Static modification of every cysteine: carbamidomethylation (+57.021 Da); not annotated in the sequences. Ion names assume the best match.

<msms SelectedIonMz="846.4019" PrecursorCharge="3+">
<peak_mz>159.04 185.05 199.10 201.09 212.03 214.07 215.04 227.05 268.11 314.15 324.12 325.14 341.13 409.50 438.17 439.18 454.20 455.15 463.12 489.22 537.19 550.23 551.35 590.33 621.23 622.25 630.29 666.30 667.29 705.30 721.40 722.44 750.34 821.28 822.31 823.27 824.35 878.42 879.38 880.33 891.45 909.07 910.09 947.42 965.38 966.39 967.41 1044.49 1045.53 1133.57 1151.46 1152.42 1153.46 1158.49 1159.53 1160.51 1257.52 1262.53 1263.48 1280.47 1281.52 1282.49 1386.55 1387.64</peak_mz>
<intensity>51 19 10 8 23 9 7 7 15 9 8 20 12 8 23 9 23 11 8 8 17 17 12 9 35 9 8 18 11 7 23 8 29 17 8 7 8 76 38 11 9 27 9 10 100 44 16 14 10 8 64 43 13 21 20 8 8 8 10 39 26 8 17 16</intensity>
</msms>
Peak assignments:
- y1, 185.05
- y3, 463.12
- y4, 550.23
- y5, 621.23
- y6, 750.34
- y7, 821.28
- y8, 878.42
- y9, 965.38
- y10, 1151.46
- y11, 1280.47
- y16++, 909.07
- b2, 268.11
- b6, 721.40
- b9, 1044.49
- b10, 1158.49
- b11, 1257.52
- b12, 1386.55
- y2-H2O, 314.15
- y9-H2O, 947.42
- y11-H2O, 1262.53
- y11-NH3, 1263.48
- imm(W), 159.04
- y5 iso1, 622.25
- b6 iso1, 722.44
- y7 iso1, 822.31
- y8 iso1, 879.38
- y9 iso1, 966.39
- b9 iso1, 1045.53
- y10 iso1, 1152.42
- y11 iso1, 1281.52
- b12 iso1, 1387.64
Candidate sequences: {"MK(+8)PNIEPPENVEWSGAEASMFR(+10)": "firm"}
Modifications: a heavy SILAC label on K2 and a heavy SILAC label on R22; Chemical formula: C98[13C]12H167N23[15N]6O35S2; Precursor mass error: -0.3 ppm; Bond coverage: 14 of 21; Precursor neutral mass: 2536.184 Da

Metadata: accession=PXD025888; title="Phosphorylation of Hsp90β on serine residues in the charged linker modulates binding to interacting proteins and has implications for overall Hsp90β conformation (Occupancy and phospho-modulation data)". The analysed material came from Homo sapiens. The instrument in this experiment was Orbitrap Fusion. Expect fragment mass errors of up to 0.5 m/z.